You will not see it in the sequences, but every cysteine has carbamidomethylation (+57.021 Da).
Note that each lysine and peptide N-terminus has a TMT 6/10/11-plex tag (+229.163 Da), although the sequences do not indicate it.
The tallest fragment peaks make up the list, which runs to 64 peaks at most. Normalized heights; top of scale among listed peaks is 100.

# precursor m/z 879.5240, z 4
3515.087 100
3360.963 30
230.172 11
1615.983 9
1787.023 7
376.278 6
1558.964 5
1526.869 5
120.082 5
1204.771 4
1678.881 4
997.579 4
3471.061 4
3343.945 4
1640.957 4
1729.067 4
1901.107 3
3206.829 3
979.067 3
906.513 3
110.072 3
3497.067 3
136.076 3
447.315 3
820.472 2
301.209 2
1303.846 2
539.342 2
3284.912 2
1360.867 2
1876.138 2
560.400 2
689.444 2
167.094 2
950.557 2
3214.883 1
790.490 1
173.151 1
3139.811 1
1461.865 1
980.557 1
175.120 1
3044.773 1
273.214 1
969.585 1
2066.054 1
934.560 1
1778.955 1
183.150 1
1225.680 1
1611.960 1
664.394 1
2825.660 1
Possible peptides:
1) AGLGQANRPIATFLFLGPTGVGKTELAK, probability 0.99
Calculated mass: 3514.0644 Da
Precursor mass error: +0.7 ppm
Explained intensity: 70%
Bonds covered: 16 of 27
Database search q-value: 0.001
Precursor neutral mass: 3514.067 Da
Fragment annotation:
3515.087 100 = precursor
3360.963 30 = ?
230.172 11 = tag ion
1615.983 9 = y12
1787.023 7 = b15
376.278 6 = y1
1558.964 5 = y11
1526.869 5 = b13
120.082 5 = Imm-F
1204.771 4 = y7
1678.881 4 = ?
997.579 4 = b8
3471.061 4 = ?
3343.945 4 = ?
1640.957 4 = ?
1729.067 4 = y13
1901.107 3 = ?
3206.829 3 = ?
979.067 3 = b17 2+
906.513 3 = ?
110.072 3 = ?
3497.067 3 = ?
136.076 3 = ?
447.315 3 = y2
820.472 2 = b14 2+
301.209 2 = b1
1303.846 2 = y8
539.342 2 = ?
3284.912 2 = ?
1360.867 2 = y9
1876.138 2 = y14
560.400 2 = y3
689.444 2 = y4
167.094 2 = ?
950.557 2 = b16 2+
3214.883 1 = y27
790.490 1 = y5
173.151 1 = ?
3139.811 1 = b27
1461.865 1 = ?
980.557 1 = b8-NH3
175.120 1 = ?
3044.773 1 = y25
273.214 1 = a1
969.585 1 = a8
2066.054 1 = ?
934.560 1 = ?
1778.955 1 = ?
183.150 1 = ?
1225.680 1 = ?
1611.960 1 = ?
664.394 1 = ?
2825.660 1 = ?

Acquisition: The analysed material came from Cupriavidus necator H16. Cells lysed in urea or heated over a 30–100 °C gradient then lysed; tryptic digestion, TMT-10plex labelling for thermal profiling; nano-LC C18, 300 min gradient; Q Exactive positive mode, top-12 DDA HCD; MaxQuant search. Sample details: strain: H16; material: cells. The peptides result from digestion with trypsin. Instrument of acquisition: Q Exactive. Processing: isotope clusters collapsed and converted to charge 1; other peaks left as measured.